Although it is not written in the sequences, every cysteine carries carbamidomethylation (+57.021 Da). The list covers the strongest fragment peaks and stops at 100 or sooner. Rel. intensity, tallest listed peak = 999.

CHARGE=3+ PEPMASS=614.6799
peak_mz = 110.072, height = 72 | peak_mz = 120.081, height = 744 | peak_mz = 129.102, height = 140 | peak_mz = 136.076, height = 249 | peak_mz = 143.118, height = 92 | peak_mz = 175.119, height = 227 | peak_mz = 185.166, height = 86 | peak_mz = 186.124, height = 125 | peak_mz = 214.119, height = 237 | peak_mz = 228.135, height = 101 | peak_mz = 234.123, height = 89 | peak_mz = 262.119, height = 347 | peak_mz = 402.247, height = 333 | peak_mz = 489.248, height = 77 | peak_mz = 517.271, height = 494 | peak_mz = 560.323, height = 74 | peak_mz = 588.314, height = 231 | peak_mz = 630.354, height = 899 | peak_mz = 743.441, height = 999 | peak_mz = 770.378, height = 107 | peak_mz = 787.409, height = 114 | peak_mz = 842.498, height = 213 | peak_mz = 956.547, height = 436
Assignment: FNLNVQAVNVLLDNIR (99%)
Mods: none; Elemental formula: C82H136N24O24; Calculated monoisotopic mass: 1841.0159 Da; Precursor error: +1.1 ppm; Share of listed intensity explained: 89%; Bonds covered: 11 of 15; Residues whose order the peaks leave open: F1-N2, L3-N4, Q6-A7, N14-I15
Labelled peaks: imm(F) at 120.081, y1+ at 175.119, NV-CO internal at 186.124, NV internal at 214.119, NL internal at 228.135, a2+ at 234.123, b2+ at 262.119, y3+ at 402.247, b4+ at 489.248, y4+ at 517.271, b5+ at 588.314, y5+ at 630.354, y6+ at 743.441, b7-NH3+ at 770.378, b7+ at 787.409, y7+ at 842.498, y8+ at 956.547

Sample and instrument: Digestion of the proteins employed trypsin. The mass spectrometer was Q Exactive.